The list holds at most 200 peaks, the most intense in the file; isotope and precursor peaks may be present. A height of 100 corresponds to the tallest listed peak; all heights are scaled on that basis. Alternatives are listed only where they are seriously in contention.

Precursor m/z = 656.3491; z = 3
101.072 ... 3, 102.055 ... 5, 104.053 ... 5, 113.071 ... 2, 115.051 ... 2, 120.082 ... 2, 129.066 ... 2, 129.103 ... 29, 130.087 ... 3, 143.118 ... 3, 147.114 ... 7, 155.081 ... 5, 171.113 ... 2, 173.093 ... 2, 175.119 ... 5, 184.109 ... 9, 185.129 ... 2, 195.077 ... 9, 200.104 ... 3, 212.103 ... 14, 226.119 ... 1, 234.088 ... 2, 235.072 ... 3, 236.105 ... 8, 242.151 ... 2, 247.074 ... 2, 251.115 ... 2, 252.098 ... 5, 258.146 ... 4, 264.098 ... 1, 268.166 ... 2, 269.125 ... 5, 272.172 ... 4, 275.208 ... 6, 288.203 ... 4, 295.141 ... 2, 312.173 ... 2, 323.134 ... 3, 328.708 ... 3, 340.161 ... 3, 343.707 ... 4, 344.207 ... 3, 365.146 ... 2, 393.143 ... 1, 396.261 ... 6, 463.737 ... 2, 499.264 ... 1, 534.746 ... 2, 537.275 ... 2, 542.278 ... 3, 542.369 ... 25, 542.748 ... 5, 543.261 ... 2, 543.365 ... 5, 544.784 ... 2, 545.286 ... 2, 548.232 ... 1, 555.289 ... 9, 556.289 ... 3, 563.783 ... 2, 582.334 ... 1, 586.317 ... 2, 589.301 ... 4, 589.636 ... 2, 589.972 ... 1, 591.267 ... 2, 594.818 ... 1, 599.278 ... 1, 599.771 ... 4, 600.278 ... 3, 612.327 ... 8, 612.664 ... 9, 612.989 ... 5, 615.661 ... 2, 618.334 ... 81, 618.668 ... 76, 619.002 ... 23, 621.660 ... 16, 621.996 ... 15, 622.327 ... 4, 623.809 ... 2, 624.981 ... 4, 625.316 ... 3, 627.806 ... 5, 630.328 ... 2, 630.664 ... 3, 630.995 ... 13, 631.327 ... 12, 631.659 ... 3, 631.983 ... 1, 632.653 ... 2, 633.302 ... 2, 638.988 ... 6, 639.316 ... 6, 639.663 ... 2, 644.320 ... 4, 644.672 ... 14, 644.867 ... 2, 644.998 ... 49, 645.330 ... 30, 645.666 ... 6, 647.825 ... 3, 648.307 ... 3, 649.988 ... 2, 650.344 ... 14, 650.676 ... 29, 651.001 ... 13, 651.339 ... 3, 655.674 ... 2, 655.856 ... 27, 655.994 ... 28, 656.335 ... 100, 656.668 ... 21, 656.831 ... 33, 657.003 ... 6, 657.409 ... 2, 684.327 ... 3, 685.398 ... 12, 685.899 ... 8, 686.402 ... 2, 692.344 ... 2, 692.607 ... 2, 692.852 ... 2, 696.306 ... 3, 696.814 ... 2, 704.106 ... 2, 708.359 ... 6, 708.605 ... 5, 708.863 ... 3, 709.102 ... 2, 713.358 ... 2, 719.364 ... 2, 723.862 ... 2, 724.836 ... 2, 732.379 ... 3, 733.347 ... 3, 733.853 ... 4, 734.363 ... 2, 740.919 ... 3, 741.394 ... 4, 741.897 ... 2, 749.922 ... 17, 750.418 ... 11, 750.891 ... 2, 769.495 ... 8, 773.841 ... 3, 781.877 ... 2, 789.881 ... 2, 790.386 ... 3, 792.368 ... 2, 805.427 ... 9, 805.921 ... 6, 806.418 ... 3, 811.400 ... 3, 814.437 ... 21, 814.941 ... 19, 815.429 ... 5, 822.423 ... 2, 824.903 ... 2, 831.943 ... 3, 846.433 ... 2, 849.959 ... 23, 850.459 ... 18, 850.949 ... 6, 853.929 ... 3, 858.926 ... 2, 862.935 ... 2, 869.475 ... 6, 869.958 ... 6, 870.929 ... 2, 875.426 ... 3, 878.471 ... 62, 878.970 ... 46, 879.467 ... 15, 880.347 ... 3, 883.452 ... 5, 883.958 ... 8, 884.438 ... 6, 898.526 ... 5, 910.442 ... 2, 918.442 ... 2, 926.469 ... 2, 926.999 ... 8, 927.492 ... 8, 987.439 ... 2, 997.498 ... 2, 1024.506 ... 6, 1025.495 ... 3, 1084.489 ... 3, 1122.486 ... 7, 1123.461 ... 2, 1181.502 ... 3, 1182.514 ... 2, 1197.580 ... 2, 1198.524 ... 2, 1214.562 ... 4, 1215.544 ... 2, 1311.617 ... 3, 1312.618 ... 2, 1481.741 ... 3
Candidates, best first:
* NPGAEESRDLEINPGLKK - 99%
Mods: none
Theoretical neutral mass: 1966.0120 Da
Intensity explained: 48%
Bonds covered: 13 of 17
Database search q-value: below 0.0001
Protein match: bis(5'-nucleosyl)-tetraphosphatase (symmetrical) (DEACI_0017, A0A8S0Y1B5)
Location: 12-29
Species: Acididesulfobacillus acetoxydans
Precursor neutral mass: 1966.025 Da
Residues whose order the peaks leave open: S7-L10, P14-G15
Peak annotations: 147.114 y1, 275.208 y2, 542.369 y5, 328.708 y6²⁺, 769.495 y7, 898.526 y8, 685.398 y12²⁺, 749.922 y13²⁺, 814.437 y14²⁺, 849.959 y15²⁺, 878.471 y16²⁺, 926.999 y17²⁺, 618.334 y17³⁺, 212.103 b2, 269.125 b3, 340.161 b4, 1198.524 b11, 599.771 b11²⁺, 1311.617 b12, 790.386 b15²⁺, 129.103 y1-H2O, 130.087 y1-NH3, 740.919 y13-H2O²⁺, 741.394 y13-NH3²⁺, 805.427 y14-H2O²⁺, 869.475 y16-H2O²⁺, 869.958 y16-NH3²⁺, 195.077 b2-NH3, 251.115 b3-H2O, 252.098 b3-NH3, 323.134 b4-NH3, 1181.502 b11-NH3, 591.267 b11-NH3²⁺, 184.109 a2, 650.344 precursor-H2O³⁺, 650.676 precursor-NH3³⁺, 101.072 internal-GA-CO, 129.066 internal-GA, 143.118 internal-GL-CO, 155.081 internal-PG, 171.113 internal-GL, 226.119 internal-PGA, 268.166 internal-PGL, 396.261 internal-PGLK, 102.055 Imm-E, 600.278 b11²⁺+i, 618.668 y17³⁺+i, 619.002 y17³⁺+2i, 685.899 y12²⁺+i, 686.402 y12²⁺+2i, 741.897 y13-NH3²⁺+i, 750.418 y13²⁺+i, 805.921 y14-H2O²⁺+i, 806.418 y14-H2O²⁺+2i, 814.941 y14²⁺+i, 850.459 y15²⁺+i, 878.970 y16²⁺+i, 879.467 y16²⁺+2i, 1182.514 b11-NH3+i, 1312.618 b12+i

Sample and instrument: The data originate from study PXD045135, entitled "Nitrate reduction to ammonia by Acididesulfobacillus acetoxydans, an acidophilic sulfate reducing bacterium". The analysed material came from Acididesulfobacillus acetoxydans. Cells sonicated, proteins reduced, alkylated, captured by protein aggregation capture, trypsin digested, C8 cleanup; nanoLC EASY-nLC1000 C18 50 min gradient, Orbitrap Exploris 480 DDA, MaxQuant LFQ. Recorded for this sample: strain: DSM 29876; material: cells; medium: anoxic basal medium with glycerol and yeast extract; time: mid-exponential phase; treatment: sulfate as electron acceptor (20 mM sulfate). The protease used was trypsin. Setup: Orbitrap Exploris 480, HCD.